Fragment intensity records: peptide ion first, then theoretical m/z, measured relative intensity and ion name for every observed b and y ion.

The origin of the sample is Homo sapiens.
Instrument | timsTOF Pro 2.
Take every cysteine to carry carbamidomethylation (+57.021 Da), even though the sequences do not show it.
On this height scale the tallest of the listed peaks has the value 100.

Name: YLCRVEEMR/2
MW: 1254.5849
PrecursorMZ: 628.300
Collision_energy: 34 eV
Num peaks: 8
277.155 71 b(2)
306.159 31 y(2)
435.202 100 y(3)
437.185 49 b(3)
564.245 24 y(4)
663.313 22 y(5)
950.440 47 b(7)
1081.480 49 b(8)

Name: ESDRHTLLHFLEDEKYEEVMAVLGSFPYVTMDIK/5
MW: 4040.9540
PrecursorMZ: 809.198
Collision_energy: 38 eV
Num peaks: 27
260.197 37 y(2)
375.224 54 y(3)
476.746 24 b(8)²⁺
483.752 56 y(8)²⁺
488.210 14 b(4)
506.264 29 y(4)
545.275 12 b(9)²⁺
557.286 6 y(9)²⁺
607.312 41 y(5)
618.810 52 b(10)²⁺
625.269 14 b(5)
706.380 61 y(6)
739.873 21 b(12)²⁺
797.386 18 b(13)²⁺
839.401 25 b(7)
869.444 47 y(7)
925.955 26 b(15)²⁺
966.496 100 y(8)
1007.487 7 b(16)²⁺
1089.544 13 b(9)
1113.565 28 y(9)
1186.064 22 b(19)²⁺
1200.597 8 y(10)
1257.618 27 y(11)
1282.619 14 y(22)²⁺
1287.103 27 b(21)²⁺
1336.637 14 b(22)²⁺

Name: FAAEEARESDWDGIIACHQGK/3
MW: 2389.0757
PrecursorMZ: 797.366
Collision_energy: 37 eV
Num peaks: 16
407.205 50 y(7)²⁺
419.193 49 b(4)
469.252 23 y(4)
629.282 26 y(5)
700.320 100 y(6)
700.325 11 y(12)²⁺
704.294 48 b(12)²⁺
732.805 23 b(13)²⁺
775.373 48 b(7)
813.404 21 y(7)
886.413 62 y(15)²⁺
983.509 52 y(9)
1050.974 58 y(18)²⁺
1086.492 55 y(19)²⁺
1407.581 24 b(12)
1464.603 23 b(13)

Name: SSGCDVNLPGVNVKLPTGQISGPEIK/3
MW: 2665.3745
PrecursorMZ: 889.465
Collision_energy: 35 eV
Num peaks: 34
260.197 29 y(2)
392.123 28 b(4)
507.150 34 b(5)
563.809 87 y(11)²⁺
606.219 39 b(6)
620.351 14 y(12)²⁺
630.346 32 y(6)
684.398 23 y(13)²⁺
720.262 36 b(7)
743.430 15 y(7)
770.893 28 b(15)²⁺
790.954 13 y(15)²⁺
833.346 30 b(8)
868.999 13 y(17)²⁺
871.488 15 y(8)
917.525 100 y(18)²⁺
962.483 19 b(19)²⁺
974.067 45 y(19)²⁺
987.420 28 b(10)
1019.025 45 b(20)²⁺
1029.557 34 y(10)
1031.089 47 y(20)²⁺
1062.541 21 b(21)²⁺
1080.623 24 y(21)²⁺
1086.488 7 b(11)
1091.052 7 b(22)²⁺
1126.610 40 y(11)
1138.136 30 y(22)²⁺
1200.531 7 b(12)
1204.100 17 b(24)²⁺
1239.694 28 y(12)
1246.662 40 y(24)²⁺
1367.789 7 y(13)
1540.779 7 b(15)

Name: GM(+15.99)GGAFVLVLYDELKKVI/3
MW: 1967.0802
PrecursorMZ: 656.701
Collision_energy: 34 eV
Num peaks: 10
359.265 36 y(3)
487.360 38 y(4)
504.292 100 y(8)²⁺
636.281 38 b(7)
729.487 44 y(6)
844.514 69 y(7)
882.519 41 y(16)²⁺
1007.577 41 y(8)
1120.661 36 y(9)
1219.730 16 y(10)

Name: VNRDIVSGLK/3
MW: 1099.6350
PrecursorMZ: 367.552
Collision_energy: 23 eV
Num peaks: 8
317.218 93 y(3)
370.220 68 b(3)
404.250 75 y(4)
485.247 100 b(4)
503.319 85 y(5)
598.331 60 b(5)
616.403 35 y(6)
697.399 56 b(6)